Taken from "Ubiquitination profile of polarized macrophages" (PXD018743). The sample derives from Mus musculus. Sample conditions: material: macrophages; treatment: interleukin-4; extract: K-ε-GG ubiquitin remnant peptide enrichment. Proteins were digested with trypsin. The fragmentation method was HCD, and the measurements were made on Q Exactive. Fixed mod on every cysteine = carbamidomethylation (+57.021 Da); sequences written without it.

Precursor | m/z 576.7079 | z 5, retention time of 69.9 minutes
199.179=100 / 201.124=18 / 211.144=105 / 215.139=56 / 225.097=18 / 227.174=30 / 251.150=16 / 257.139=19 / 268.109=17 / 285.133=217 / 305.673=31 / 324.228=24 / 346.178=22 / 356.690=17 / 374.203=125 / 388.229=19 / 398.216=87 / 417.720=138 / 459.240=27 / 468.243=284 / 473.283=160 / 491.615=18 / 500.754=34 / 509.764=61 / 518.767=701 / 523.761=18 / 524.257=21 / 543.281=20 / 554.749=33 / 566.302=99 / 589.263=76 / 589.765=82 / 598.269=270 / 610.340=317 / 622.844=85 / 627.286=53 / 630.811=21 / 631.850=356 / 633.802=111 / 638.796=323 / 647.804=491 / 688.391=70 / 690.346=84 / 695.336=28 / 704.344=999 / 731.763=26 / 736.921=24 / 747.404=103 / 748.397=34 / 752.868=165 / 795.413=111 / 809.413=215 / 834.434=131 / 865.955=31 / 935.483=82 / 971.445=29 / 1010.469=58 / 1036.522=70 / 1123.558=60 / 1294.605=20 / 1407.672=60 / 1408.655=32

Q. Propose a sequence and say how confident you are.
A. FHLNDLACHSVLPLLLTTSHHNALR
Probability correct: 0.99

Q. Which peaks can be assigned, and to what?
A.
* 704.344 = b12++
* 518.767 = y9++
* 647.804 = b11++
* 631.850 = y11++
* 638.796 = b11-H2O++
* 610.340 = y5+
* 468.243 = y8++
* 598.269 = b10++
* 285.133 = b2+
* 809.413 = b14++
* 752.868 = b13++
* 473.283 = y4+
* 417.720 = y7++
* 834.434 = y7+
* 374.203 = y6++
* 211.144 = internal-LP
* 747.404 = y6+
* 199.179 = internal-LL-CO
* 566.302 = y10-H2O++
* 398.216 = b3+
* 622.844 = y11-H2O++
* 935.483 = y8+
* 589.765 = b10-H2O++ isotope
* 589.263 = b10-H2O++
* 688.391 = y12++
* 1036.522 = y9+
* 509.764 = y9-H2O++
* 1407.672 = b12+
* 215.139 = internal-LT
* 627.286 = b5+
* 554.749 = b9++
* 305.673 = y5++
* 865.955 = b15++
* 227.174 = internal-LL
* 971.445 = b8+
* 695.336 = b12-H2O++
* 459.240 = y8-H2O++
* 736.921 = y13++
* 324.228 = internal-LPL
* 346.178 = y9+++
* 1294.605 = b11+
* 257.139 = a2+
* 491.615 = y13+++
* 225.097 = internal-HS
* 251.150 = internal-HL

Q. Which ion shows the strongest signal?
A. The ion b12++ accounts for m/z 704.344: the first 12 residues (FHLNDLACHSVL), charge 2+.

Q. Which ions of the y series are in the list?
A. y4, y5, y6, y7, y8, y9, y11, y12 and y13.